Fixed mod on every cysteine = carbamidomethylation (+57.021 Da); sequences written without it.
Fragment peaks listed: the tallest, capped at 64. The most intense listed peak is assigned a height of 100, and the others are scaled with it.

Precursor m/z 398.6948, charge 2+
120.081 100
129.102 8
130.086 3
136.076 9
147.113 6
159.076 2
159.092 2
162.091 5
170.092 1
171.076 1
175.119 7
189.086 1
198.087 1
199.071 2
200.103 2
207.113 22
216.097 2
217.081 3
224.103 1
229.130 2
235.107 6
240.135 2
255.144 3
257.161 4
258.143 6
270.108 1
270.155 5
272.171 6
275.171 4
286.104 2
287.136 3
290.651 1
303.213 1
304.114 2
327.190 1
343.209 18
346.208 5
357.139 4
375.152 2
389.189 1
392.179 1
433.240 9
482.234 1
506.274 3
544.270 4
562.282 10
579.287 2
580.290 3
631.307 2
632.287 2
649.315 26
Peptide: FSESAQK
Conf.: 99%
PTMs: none | Formula: C34H53N9O13 | Theoretical neutral mass: 795.3763 Da | Intensity explained: 73% | Cleavages seen: 6 of 6 | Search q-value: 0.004 | Source protein: Propionyl CoA carboxylase beta subunit (lpg1827, Q5ZUH1) | Measured neutral mass: 795.375 Da | Residues the ladder does not order: none
What each peak is:
120.081 100 immonium F
129.102 8 y1-H2O
130.086 3 y1-NH3
136.076 9 none
147.113 6 y1
159.076 2 int(SA)
159.092 2 none
162.091 5 none
170.092 1 none
171.076 1 none
175.119 7 none
189.086 1 int(SE-CO)
198.087 1 none
199.071 2 int(SE-H2O)
200.103 2 int(AQ)
207.113 22 a2
216.097 2 none
217.081 3 int(SE)
224.103 1 none
229.130 2 none
235.107 6 b2
240.135 2 none
255.144 3 none
257.161 4 y2-H2O
258.143 6 y2-NH3
270.108 1 none
270.155 5 none
272.171 6 none
275.171 4 y2
286.104 2 int(SES-H2O)
287.136 3 int(SAQ)
290.651 1 none
303.213 1 none
304.114 2 int(SES)
327.190 1 none
343.209 18 none
346.208 5 y3
357.139 4 none
375.152 2 int(SESA)
389.189 1 none
392.179 1 none
433.240 9 y4
482.234 1 none
506.274 3 none
544.270 4 y5-H2O
562.282 10 y5
579.287 2 none
580.290 3 none
631.307 2 y6-H2O
632.287 2 y6-NH3
649.315 26 y6

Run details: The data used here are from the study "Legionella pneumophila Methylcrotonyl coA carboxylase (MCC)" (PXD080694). The study covers Legionella pneumophila subsp. pneumophila and Legionella pneumophila subsp. pneumophila str. Philadelphia 1. The sample: strain: Philadelphia 1 (ATCC 33152); extract: StrepXT affinity purification, SDS-PAGE gel band. Proteins were proteolysed with trypsin. Acquisition was done on Orbitrap Exploris 240.